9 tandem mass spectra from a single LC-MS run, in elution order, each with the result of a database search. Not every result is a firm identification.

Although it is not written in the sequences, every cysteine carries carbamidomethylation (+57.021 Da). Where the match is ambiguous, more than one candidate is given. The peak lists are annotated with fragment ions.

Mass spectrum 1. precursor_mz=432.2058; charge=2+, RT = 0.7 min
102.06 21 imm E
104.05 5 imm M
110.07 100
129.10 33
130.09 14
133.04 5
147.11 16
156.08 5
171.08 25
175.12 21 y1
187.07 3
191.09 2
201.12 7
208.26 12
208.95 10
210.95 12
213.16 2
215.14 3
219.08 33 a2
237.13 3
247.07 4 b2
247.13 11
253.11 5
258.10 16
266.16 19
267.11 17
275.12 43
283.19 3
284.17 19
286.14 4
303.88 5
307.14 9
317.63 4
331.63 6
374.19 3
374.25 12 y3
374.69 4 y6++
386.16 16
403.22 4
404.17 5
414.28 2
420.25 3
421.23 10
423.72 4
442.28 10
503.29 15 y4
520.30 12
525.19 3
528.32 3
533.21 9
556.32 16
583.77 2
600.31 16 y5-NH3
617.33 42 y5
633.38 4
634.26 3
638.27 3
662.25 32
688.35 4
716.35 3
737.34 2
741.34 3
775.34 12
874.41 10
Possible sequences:
- DMNEAKR: more likely than not, 75%

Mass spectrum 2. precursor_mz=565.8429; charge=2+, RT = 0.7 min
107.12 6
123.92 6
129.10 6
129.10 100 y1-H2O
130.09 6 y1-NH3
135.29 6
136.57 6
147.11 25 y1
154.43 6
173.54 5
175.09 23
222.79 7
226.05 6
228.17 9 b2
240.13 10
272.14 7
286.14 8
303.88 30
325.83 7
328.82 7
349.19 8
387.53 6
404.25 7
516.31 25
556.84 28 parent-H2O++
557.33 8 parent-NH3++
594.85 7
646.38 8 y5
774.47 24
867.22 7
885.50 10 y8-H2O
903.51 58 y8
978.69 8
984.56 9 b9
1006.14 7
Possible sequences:
- KVSGIKEEIK: about even, 60%

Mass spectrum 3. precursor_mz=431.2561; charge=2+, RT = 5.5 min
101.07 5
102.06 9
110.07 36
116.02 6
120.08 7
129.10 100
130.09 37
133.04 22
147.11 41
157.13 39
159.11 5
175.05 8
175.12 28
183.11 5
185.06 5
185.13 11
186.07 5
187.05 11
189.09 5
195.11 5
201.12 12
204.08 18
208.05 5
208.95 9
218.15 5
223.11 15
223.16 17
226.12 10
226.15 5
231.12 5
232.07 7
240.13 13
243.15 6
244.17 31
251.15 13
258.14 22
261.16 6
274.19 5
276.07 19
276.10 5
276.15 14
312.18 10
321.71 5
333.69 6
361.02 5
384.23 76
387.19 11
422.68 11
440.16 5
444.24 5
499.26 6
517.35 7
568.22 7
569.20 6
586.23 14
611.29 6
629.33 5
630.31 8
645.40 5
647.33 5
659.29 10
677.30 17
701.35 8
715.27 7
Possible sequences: unassigned

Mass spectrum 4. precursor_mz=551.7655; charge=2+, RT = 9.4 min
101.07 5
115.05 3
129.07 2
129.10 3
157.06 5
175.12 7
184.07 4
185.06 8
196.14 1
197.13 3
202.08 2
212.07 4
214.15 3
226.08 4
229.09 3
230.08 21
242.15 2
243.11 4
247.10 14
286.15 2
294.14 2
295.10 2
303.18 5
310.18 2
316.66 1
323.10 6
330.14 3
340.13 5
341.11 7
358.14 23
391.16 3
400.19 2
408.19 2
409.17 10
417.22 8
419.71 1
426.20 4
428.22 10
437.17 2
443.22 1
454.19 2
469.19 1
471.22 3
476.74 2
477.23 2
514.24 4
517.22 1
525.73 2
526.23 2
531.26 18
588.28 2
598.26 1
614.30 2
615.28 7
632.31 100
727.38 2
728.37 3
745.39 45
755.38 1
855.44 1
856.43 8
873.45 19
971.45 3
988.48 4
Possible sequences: unassigned

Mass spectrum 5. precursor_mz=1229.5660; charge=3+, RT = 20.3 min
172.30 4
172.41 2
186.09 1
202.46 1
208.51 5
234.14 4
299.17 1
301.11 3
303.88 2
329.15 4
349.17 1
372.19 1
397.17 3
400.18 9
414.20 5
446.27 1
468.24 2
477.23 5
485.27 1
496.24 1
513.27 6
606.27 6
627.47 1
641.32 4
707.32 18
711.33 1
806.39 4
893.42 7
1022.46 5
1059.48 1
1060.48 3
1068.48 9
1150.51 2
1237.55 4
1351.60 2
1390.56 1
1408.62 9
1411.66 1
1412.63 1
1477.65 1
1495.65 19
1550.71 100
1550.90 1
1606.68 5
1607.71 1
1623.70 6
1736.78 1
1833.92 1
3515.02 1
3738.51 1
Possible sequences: not identified

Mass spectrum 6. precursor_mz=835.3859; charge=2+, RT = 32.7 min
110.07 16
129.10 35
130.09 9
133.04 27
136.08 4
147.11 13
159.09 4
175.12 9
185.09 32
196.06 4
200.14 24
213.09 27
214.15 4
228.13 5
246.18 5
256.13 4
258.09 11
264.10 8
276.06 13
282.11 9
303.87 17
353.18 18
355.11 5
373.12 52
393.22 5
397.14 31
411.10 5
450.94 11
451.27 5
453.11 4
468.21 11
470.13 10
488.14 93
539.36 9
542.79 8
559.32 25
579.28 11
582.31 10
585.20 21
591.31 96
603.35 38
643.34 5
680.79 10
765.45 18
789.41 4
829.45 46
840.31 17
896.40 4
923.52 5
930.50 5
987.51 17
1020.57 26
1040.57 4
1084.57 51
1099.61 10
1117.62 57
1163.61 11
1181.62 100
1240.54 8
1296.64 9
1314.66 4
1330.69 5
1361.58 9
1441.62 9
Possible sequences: no peptide assigned

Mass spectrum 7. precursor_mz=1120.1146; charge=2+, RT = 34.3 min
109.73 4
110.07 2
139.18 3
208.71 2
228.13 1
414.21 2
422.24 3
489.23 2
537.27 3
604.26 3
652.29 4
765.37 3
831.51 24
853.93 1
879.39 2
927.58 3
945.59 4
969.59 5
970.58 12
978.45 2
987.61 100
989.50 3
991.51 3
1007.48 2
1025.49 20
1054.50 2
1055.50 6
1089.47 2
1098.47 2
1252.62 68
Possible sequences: no peptide assigned

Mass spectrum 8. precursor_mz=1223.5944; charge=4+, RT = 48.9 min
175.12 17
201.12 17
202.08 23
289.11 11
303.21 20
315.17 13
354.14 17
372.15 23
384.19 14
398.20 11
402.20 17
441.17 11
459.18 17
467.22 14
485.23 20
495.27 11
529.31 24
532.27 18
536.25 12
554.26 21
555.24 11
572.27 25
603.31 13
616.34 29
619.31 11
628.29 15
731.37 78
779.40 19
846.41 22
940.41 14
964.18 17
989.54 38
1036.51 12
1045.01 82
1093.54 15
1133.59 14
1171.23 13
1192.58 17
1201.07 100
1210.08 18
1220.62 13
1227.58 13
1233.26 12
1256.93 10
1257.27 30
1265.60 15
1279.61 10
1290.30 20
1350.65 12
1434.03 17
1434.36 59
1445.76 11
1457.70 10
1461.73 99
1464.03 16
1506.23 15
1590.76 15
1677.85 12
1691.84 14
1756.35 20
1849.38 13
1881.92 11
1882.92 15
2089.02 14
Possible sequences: none found

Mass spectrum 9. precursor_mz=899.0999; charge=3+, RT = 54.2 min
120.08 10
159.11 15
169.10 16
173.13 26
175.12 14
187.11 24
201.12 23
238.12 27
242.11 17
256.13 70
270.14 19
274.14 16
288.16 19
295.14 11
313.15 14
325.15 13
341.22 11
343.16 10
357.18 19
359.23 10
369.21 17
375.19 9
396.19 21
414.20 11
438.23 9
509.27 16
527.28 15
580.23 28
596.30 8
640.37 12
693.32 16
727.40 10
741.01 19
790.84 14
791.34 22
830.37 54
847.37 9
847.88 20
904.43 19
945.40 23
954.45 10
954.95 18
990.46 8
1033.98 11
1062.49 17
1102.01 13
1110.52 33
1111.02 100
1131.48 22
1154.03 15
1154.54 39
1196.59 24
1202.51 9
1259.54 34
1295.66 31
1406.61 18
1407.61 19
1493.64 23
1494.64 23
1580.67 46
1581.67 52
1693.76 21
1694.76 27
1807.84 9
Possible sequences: no peptide assigned

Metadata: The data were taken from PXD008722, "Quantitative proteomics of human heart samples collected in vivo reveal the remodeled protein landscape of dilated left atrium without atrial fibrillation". The sample was sourced from Homo sapiens. Experimental condition: material: right atrium biopsy; clinical group: mitral valve regurgitation; fraction: 6. Peptides were generated by digestion with trypsin. Instrument: Q Exactive, HCD.